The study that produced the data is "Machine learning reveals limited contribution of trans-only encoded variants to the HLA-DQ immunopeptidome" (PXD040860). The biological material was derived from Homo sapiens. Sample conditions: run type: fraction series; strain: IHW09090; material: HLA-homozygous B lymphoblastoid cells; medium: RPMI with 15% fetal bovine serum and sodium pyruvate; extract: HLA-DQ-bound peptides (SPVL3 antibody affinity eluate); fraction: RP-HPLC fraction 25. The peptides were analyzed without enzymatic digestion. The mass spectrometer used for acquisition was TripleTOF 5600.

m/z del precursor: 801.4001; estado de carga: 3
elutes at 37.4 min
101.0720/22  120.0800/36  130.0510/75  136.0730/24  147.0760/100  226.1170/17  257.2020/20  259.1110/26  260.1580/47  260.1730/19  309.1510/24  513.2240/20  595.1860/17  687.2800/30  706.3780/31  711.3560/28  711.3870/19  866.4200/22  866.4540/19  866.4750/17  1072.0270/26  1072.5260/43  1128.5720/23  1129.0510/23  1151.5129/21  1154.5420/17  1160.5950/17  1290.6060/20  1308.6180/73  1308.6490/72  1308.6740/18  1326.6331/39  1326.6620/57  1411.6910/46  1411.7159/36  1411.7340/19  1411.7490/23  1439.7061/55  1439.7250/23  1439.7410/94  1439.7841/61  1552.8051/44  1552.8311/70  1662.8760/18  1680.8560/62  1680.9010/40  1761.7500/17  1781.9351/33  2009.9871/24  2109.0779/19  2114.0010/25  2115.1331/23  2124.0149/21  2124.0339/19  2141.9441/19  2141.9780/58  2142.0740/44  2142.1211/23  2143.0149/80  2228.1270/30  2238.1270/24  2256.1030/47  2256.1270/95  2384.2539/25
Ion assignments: Q immonium (101.07); F immonium (120.08); y1-NH3 (130.05); y1 (147.08); y2 (260.16); b14-H2O^2+ (711.36); b21^2+ (1072.03); b21^2+ M+1 (1072.53); b22^2+ (1128.57); b13-H2O (1308.62); b13 (1326.63); a14 (1411.73); b14 (1439.73); b15 (1552.81); b16-H2O (1662.88); b16 (1680.86); b17 (1781.94); b21 (2143.01); a22 (2228.13); b22-H2O (2238.13); b22 (2256.10)
Match: PGPSGPQLRDFSSIIQTCSGNIQ - probable, 90%
Mods: none
Chemical formula: C102H164N30O35S
Calculated monoisotopic mass: 2401.1696 Da
Bond coverage: 7 of 22
Precursor neutral mass: 2401.178 Da